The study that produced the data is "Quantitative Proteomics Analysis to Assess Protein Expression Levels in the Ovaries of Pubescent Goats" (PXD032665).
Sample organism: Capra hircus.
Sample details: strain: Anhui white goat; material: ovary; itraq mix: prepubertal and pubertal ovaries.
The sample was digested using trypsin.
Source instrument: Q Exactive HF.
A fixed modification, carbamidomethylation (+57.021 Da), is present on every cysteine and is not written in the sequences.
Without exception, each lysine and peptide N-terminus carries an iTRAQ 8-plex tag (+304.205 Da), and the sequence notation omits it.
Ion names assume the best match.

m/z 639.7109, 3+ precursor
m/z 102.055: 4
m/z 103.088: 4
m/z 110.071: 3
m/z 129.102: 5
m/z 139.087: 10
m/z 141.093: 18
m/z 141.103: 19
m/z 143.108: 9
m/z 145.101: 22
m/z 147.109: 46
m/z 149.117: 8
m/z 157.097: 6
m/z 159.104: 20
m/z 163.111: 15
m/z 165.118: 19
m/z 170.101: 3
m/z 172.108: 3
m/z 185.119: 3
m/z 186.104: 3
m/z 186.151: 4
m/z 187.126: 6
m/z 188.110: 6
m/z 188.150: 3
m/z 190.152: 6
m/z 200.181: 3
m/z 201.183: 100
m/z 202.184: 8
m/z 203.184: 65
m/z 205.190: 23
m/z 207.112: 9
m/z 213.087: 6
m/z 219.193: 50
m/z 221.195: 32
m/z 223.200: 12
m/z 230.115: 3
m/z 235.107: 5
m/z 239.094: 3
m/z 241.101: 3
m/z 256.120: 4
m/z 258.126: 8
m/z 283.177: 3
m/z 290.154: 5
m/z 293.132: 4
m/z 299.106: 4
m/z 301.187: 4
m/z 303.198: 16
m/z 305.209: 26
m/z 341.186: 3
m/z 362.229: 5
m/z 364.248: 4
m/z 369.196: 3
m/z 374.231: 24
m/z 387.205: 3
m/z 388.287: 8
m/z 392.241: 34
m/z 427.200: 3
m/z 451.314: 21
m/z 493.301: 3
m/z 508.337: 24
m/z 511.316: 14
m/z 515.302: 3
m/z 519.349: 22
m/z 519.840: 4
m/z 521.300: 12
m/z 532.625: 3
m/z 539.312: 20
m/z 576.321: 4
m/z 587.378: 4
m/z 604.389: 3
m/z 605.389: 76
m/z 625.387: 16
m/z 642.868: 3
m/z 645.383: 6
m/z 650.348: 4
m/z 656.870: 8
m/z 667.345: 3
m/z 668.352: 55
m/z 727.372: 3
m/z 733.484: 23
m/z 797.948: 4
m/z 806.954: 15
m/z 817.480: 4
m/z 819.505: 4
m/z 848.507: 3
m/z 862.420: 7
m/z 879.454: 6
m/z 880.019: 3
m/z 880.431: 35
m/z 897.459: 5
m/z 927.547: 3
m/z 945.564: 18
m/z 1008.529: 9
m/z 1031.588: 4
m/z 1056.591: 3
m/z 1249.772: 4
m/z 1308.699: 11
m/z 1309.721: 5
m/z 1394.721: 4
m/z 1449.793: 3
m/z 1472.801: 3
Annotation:
451.31  y1+
508.34  y2+
605.39  y3+
303.20  y3++
519.35  y4++
1249.77  y6+
625.39  y6++
392.24  b1+
539.31  b2+
668.35  b3+
880.43  b5+
656.87  b6++
587.38  y3-H2O+
521.30  b2-H2O+
650.35  b3-H2O+
862.42  b5-H2O+
1449.79  b8-NH3+
364.25  a1+
511.32  a2+
645.38  int PDK
102.06  imm(E)
305.21  whole tag
Leading candidate: SFEPDKPGK
Confidence: 0.99
Modifications: only the fixed ones; Molecular formula: C66[13C]21H141N20[15N]3O24; Monoisotopic mass: 1916.1135 Da; Matched intensity: 34%; Backbone bonds with an ion: 7 of 8; Observed mass: 1916.111 Da; Order not fixed by the main ion series: P4-D5